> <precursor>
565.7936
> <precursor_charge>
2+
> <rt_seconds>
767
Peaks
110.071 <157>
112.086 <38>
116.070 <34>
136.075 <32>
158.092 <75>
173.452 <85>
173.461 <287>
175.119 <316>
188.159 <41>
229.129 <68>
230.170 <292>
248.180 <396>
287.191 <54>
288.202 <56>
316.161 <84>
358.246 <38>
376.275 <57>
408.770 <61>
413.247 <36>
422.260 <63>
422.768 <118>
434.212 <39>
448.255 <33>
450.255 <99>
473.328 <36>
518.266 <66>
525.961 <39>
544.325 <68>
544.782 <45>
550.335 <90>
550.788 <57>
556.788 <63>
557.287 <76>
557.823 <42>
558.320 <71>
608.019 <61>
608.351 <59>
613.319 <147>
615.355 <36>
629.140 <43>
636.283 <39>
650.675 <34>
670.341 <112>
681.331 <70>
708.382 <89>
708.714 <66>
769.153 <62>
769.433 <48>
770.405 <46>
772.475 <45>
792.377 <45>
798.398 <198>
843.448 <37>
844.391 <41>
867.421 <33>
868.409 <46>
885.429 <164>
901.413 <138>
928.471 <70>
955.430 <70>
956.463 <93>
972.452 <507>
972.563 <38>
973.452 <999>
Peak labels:
mz,ion
112.09,imm(R-NH3)
136.08,imm(Y)
158.09,y1-NH3
175.12,y1
229.13,y2-NH3
230.17,tag ion
287.19,b1
316.16,y3-NH3
422.26,a2
450.26,b2
518.27,y5
556.79,precursor-H2O²⁺
557.29,precursor-H2O²⁺+i
613.32,b3
670.34,b4
681.33,y6
770.41,a5
798.40,b5
844.39,y7
867.42,b6-H2O
868.41,b6-NH3
885.43,b6
928.47,a7
956.46,b7
Peptide call: [TMT6plex]-GYYGQSAR
Estimated probability: 99%
Mods: a TMT 6/10/11-plex tag on the N-terminus; Formula: C47[13C]4H76N13[15N]O15; Calculated mass: 1129.5719 Da; Backbone bonds with an ion: 7 of 7; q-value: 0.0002; From protein: Tight junction protein 2 (TJP2, Q9UDY2); Residues: 1177-1184; Precursor neutral mass: 1129.573 Da

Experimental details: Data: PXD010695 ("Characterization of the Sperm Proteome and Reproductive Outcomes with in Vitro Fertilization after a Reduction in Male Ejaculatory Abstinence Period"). Species sampled: Homo sapiens. Experimental condition: material: sperm from semen; clinical group: normal. Digestion of the proteins employed trypsin. Which instrument and fragmentation? Orbitrap Fusion and HCD.